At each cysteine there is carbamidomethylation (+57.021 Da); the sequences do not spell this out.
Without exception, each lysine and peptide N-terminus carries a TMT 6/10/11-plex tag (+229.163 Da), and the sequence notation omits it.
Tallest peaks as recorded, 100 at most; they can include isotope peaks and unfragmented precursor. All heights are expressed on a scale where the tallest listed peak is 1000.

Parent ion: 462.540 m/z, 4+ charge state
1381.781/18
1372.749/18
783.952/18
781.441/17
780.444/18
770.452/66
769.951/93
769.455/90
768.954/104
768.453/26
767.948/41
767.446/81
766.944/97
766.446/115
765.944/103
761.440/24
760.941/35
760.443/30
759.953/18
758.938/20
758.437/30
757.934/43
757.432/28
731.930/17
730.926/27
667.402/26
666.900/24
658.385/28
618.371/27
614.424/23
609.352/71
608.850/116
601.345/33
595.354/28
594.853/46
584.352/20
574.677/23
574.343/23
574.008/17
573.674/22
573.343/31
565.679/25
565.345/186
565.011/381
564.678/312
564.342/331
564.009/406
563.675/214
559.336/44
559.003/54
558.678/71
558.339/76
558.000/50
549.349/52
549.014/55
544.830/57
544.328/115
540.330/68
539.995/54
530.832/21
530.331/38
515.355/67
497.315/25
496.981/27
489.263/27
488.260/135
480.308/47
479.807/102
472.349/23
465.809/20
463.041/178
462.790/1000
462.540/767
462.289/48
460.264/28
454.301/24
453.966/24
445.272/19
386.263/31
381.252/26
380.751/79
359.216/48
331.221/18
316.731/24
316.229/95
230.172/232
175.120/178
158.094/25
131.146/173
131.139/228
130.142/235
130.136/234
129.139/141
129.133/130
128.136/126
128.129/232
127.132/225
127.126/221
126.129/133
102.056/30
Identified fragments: 102.056 = immonium E | 126.129 = reporter | 127.126 = reporter | 127.132 = reporter | 128.129 = reporter | 128.136 = reporter | 129.133 = reporter | 129.139 = reporter | 130.136 = reporter | 130.142 = reporter | 131.139 = reporter | 131.146 = reporter | 158.094 = y1-NH3 | 175.120 = y1 | 230.172 = whole tag | 316.229 = y3 2+ | 316.731 = y3 2+ iso1 | 331.221 = a1 | 359.216 = b1 | 380.751 = y4 2+ | 381.252 = y4 2+ iso1 | 445.272 = y5 2+ | 453.966 = y7 3+ | 454.301 = y7 3+ iso1 | 460.264 = a2 | 462.540 = p 4+ | 462.790 = p 4+ iso1 | 463.041 = p 4+ iso2 | 479.807 = b4 2+ | 480.308 = b4 2+ iso1 | 488.260 = b2 | 489.263 = b2 iso1 | 496.981 = y8 3+ | 497.315 = y8 3+ iso1 | 515.355 = y2-NH3 | 544.328 = b5 2+ | 544.830 = b5 2+ iso1 | 601.345 = b3 | 608.850 = b6 2+ | 609.352 = b6 2+ iso1 | 614.424 = y3-NH3 | 658.385 = b7 2+
Best match: EEIKEEVKR (0.99)
PTMs: only the fixed ones
Formula: C73[13C]12H146N17[15N]3O24
Calculated mass: 1846.1132 Da
Matched intensity: 59%
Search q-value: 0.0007
From protein: Bifunctional protein FolD 2 (folD2, Q24UZ7)
Position in protein: 16-24
Protein's organism: Desulfitobacterium hafniense
Neutral mass: 1846.131 Da

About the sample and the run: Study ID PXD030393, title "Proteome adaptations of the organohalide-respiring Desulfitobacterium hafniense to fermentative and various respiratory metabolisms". Source organism: Desulfitobacterium hafniense DCB-2. Conditions of this sample: strain: DCB-2; material: cells; extract: OFF-Gel peptide fraction; fraction: 03. The digest was prepared with trypsin. The spectra come from Orbitrap Fusion Lumos, and fragmentation was by HCD.